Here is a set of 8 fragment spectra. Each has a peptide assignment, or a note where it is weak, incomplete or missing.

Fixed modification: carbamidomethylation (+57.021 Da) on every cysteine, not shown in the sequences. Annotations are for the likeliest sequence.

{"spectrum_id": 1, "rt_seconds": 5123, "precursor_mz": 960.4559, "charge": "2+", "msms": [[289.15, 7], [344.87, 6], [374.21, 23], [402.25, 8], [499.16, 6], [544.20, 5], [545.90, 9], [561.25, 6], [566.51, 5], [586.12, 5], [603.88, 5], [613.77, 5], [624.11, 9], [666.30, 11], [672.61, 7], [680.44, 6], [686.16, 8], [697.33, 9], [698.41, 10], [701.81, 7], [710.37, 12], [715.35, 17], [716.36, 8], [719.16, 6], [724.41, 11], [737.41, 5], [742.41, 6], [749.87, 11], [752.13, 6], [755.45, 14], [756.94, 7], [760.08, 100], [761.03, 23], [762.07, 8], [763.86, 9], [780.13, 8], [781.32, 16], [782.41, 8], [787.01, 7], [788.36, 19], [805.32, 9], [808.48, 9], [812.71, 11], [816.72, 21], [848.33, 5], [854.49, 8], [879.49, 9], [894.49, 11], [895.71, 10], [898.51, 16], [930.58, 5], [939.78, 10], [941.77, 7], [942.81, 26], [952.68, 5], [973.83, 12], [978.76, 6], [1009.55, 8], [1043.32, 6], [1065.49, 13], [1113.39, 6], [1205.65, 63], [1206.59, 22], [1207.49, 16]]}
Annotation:
* 781.32 = y_7
* 894.49 = y_8
* 1009.55 = y_9
* 1205.65 = y_11
* 760.08 = y_14(2+)
* 816.72 = y_15(2+)
* 289.15 = b_3
* 402.25 = b_4
* 499.16 = b_5
* 715.35 = b_7
* 697.33 = b_7-H2O
* 698.41 = b_7-NH3
* 374.21 = a_4 or y_3-NH3
* 716.36 = b_7 M+1
* 782.41 = y_7 M+1
* 1206.59 = y_11 M+1
Candidates:
1. SSNLPSEPVDISTAMSER - 0.99
Modifications: none
Elemental formula: C78H130N22O32S
Calculated monoisotopic mass: 1918.8942 Da
Mass error: +1.6 ppm
Intensity explained: 44%
Backbone bonds with an ion: 7 of 17
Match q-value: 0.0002
Observed mass: 1918.897 Da

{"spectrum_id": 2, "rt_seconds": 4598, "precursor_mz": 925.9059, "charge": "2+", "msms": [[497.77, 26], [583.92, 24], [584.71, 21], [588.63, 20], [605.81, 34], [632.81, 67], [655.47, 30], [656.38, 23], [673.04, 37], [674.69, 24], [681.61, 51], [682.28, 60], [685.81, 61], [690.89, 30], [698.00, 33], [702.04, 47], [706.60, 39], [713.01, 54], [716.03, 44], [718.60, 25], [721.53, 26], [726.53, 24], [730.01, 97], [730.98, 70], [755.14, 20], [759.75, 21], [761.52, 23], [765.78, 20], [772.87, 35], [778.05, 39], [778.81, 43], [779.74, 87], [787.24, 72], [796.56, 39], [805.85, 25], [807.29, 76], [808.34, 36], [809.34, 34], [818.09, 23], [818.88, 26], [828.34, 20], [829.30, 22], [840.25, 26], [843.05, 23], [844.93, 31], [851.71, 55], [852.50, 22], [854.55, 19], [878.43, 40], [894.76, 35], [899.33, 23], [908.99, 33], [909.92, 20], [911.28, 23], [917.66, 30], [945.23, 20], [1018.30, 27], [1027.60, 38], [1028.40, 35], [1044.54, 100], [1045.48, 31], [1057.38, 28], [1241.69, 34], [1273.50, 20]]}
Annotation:
* 807.29 = y_7
* 1044.54 = b_9
* 899.33 = b_8-NH3
* 808.34 = y_7 M+1
* 1045.48 = b_9 M+1
Candidates:
1. LKNTSEQDQPMGGWEM - 0.60
Observed mass: 1849.797 Da

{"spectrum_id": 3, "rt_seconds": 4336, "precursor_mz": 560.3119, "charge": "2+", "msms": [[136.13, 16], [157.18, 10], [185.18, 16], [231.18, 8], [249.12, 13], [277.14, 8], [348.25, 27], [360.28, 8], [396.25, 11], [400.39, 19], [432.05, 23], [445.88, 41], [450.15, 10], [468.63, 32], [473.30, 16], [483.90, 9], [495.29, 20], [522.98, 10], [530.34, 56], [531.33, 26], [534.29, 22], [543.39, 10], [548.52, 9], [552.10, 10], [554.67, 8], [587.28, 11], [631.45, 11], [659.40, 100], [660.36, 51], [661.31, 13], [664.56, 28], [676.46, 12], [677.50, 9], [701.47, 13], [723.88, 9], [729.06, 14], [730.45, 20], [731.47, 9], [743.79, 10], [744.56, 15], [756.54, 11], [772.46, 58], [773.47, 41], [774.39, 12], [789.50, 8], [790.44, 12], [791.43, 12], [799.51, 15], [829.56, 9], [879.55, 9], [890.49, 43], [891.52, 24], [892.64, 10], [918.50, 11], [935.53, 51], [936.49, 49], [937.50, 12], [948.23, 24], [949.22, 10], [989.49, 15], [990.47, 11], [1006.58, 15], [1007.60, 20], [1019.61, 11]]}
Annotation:
* 360.28 = y_3
* 473.30 = y_4
* 530.34 = y_5
* 659.40 = y_6
* 772.46 = y_7
* 935.53 = y_8
* 468.63 = y_8(2+)
* 1006.58 = y_9
* 185.18 = b_2
* 348.25 = b_3
* 231.18 = b_4(2+)
* 918.50 = y_8-NH3
* 989.49 = y_9-NH3
* 157.18 = a_2 or y_1-H2O
* 136.13 = imm. Y
* 531.33 = y_5 M+1
* 660.36 = y_6 M+1
* 990.47 = y_9-NH3 M+1
Candidates:
1. LAYLEGLQGR - 0.99
Modifications: none
Elemental formula: C50H82N14O15
Calculated monoisotopic mass: 1118.6084 Da
Mass error: +0.7 ppm
Intensity explained: 42%
Backbone bonds with an ion: 7 of 9
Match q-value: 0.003
Observed mass: 1118.609 Da

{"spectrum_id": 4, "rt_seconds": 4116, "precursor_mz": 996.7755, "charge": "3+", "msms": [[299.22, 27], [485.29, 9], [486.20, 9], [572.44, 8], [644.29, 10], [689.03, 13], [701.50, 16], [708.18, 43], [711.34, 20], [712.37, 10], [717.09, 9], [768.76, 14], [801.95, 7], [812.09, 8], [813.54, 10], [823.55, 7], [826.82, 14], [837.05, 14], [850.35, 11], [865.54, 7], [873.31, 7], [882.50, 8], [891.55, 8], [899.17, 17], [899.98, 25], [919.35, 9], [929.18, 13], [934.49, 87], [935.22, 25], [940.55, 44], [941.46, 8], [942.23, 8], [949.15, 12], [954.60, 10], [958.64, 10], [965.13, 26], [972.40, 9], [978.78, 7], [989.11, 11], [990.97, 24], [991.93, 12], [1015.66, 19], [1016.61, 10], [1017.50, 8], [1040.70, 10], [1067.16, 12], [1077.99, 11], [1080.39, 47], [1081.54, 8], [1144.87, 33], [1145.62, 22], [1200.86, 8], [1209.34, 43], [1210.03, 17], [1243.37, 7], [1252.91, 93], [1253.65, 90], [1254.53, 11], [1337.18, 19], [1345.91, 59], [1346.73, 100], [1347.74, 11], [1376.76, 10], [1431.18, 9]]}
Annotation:
* 711.34 = y_7
* 1040.70 = y_10
* 965.13 = y_17(2+)
* 1015.66 = y_18(2+)
* 1080.39 = y_19(2+)
* 1144.87 = y_20(2+)
* 1209.34 = y_21(2+)
* 1345.91 = y_23(2+)
* 940.55 = y_24(3+)
* 299.22 = b_3
* 572.44 = b_5
* 701.50 = b_6
* 485.29 = y_5 or b_4
* 1252.91 = y_22(2+) or b_21(2+)
* 990.97 = precursor-H2O(3+)
* 712.37 = y_7 M+1
Candidates:
1. GIQWSEEETEDEEEEKEVTPESGPPK - 0.90
Modifications: none
Elemental formula: C126H190N30O54
Calculated monoisotopic mass: 2987.3044 Da
Mass error: +0.1 ppm
Intensity explained: 37%
Backbone bonds with an ion: 9 of 25
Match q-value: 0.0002
Observed mass: 2987.305 Da

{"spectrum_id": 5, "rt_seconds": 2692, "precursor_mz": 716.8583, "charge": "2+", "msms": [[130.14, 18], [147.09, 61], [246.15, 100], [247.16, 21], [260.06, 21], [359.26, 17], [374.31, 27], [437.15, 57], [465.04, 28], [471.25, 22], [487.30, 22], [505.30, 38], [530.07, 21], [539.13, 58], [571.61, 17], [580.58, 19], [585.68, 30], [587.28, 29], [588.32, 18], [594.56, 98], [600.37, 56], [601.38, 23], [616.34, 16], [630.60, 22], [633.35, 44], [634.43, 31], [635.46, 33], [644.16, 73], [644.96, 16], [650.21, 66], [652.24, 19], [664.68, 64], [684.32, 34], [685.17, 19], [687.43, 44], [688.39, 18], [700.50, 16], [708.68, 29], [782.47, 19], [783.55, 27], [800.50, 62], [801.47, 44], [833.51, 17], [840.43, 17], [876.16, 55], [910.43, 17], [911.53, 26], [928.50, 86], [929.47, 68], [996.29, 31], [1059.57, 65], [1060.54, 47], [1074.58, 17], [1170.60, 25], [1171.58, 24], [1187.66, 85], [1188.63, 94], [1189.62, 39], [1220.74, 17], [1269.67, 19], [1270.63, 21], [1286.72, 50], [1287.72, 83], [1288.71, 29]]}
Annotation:
* 147.09 = y_1
* 246.15 = y_2
* 374.31 = y_3
* 505.30 = y_4
* 633.35 = y_5
* 833.51 = y_7
* 471.25 = b_4
* 600.37 = b_5
* 687.43 = b_6
* 800.50 = b_7
* 928.50 = b_8
* 1059.57 = b_9
* 1187.66 = b_10
* 594.56 = b_10(2+)
* 1286.72 = b_11
* 130.14 = y_1-NH3
* 487.30 = y_4-H2O
* 616.34 = y_5-NH3
* 1074.58 = y_9-NH3
* 782.47 = b_7-H2O
* 910.43 = b_8-H2O
* 911.53 = b_8-NH3
* 1170.60 = b_10-NH3
* 1269.67 = b_11-NH3
* 601.38 = b_5 M+1
* 688.39 = b_6 M+1
* 1060.54 = b_9 M+1
Candidates:
1. VNKEESLQMQVQ - 0.99
Modifications: none
Elemental formula: C59H101N17O22S
Calculated monoisotopic mass: 1431.7028 Da
Mass error: -0.5 ppm
Intensity explained: 46%
Backbone bonds with an ion: 8 of 11
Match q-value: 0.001
Observed mass: 1431.702 Da

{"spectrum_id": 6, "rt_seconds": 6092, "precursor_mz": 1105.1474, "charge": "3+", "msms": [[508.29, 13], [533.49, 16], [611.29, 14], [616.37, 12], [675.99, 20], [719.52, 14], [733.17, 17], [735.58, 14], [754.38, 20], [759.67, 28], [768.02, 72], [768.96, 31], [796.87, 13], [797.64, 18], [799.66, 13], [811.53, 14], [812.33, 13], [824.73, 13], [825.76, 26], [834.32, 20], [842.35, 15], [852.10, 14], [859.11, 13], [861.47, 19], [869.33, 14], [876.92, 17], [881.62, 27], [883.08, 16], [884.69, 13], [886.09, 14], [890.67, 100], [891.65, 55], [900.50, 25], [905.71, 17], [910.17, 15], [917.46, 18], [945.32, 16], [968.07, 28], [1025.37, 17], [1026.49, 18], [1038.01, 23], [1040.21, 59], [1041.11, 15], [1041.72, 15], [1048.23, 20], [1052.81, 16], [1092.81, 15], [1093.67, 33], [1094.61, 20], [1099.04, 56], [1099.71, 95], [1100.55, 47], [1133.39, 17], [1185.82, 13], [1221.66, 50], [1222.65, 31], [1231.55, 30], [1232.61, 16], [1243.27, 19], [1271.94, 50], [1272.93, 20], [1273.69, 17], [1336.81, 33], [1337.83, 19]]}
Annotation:
* 1025.37 = y_9
* 1221.66 = y_11
* 675.99 = y_12(2+)
* 719.52 = y_13(2+)
* 768.02 = y_14(2+)
* 1231.55 = b_11
* 616.37 = b_11(2+)
* 890.67 = b_16(2+)
* 824.73 = y_15(2+) or b_15-H2O(2+)
* 881.62 = y_16(2+) or b_16-H2O(2+)
* 1222.65 = y_11 M+1
* 1232.61 = b_11 M+1
Candidates:
1. N(deam)GEENKDDDNVFSSNLPSEPVDISTAM(ox)SER - 0.70
2. NGEEN(deam)KDDDNVFSSNLPSEPVDISTAM(ox)SER - 0.10
3. NGEENKDDDN(deam)VFSSNLPSEPVDISTAM(ox)SER - 0.05
Observed mass: 3312.420 Da

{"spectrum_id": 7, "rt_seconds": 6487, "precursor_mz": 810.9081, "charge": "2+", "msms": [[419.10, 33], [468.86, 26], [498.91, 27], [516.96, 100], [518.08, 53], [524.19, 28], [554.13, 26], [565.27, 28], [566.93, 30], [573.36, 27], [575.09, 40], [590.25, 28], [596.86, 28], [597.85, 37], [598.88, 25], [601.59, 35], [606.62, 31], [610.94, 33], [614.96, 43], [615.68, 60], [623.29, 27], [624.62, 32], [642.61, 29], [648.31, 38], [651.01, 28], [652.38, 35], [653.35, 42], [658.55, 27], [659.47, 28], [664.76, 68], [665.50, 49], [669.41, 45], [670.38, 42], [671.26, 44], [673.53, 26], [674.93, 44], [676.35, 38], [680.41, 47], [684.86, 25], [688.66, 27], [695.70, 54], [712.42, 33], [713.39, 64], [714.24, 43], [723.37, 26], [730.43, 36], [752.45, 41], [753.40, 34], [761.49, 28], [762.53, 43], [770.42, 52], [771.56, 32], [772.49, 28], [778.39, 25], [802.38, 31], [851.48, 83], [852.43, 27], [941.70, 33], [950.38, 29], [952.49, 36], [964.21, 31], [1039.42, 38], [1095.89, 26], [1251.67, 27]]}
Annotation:
* 851.48 = y_8
* 952.49 = y_9
* 669.41 = b_6
* 770.42 = b_7
* 1251.67 = b_12
* 565.27 = y_5-NH3
* 652.38 = b_6-NH3
* 752.45 = b_7-H2O
* 771.56 = b_7 M+1
* 852.43 = y_8 M+1
Candidates:
1. ELAQQVTPGDIVSTY - 0.80
Observed mass: 1619.802 Da

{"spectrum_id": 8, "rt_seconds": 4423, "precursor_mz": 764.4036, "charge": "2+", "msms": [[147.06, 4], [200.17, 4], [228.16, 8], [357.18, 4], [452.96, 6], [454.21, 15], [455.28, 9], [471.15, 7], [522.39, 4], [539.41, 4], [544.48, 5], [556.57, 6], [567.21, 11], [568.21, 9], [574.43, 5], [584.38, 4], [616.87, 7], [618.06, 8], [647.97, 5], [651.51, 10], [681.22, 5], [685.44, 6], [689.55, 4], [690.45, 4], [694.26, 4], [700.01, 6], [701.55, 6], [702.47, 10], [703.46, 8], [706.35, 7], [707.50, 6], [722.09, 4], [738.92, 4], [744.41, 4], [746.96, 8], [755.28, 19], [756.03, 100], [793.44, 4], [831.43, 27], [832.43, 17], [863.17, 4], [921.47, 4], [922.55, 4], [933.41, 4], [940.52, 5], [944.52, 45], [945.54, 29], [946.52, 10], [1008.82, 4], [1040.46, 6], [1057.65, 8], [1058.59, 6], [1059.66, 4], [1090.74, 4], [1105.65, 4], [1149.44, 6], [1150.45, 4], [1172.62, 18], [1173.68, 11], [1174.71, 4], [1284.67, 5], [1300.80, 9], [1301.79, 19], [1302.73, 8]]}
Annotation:
* 147.06 = y_1
* 574.43 = y_5
* 702.47 = y_6
* 831.43 = y_7
* 944.52 = y_8
* 1057.65 = y_9
* 1172.62 = y_10
* 1300.80 = y_11
* 228.16 = b_2
* 471.15 = b_4
* 584.38 = b_5
* 685.44 = y_6-NH3
* 454.21 = b_4-NH3
* 567.21 = b_5-NH3
* 200.17 = a_2
* 755.28 = precursor-H2O(2+)
* 832.43 = y_7 M+1
* 945.54 = y_8 M+1
* 1058.59 = y_9 M+1
* 1173.68 = y_10 M+1
Candidates:
1. QVQDILEQNEALK - 0.99
Modifications: none
Elemental formula: C65H110N18O24
Calculated monoisotopic mass: 1526.7940 Da
Mass error: -0.9 ppm
Intensity explained: 43%
Backbone bonds with an ion: 8 of 12
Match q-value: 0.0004
Observed mass: 1526.793 Da

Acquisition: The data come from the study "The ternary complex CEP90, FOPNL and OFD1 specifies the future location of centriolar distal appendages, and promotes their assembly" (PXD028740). The sample was obtained from Homo sapiens. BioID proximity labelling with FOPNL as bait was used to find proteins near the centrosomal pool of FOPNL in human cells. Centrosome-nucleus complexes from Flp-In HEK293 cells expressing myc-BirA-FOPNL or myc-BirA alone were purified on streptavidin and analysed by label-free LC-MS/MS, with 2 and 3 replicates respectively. Experimental condition: strain: HEK293 Flp-In T-REx; material: centrosome-nucleus complexes; extract: streptavidin pull-down (BioID). Digested with trypsin. Setup: Orbitrap Fusion, CID. Fragment m/z values are accurate only to about 0.5.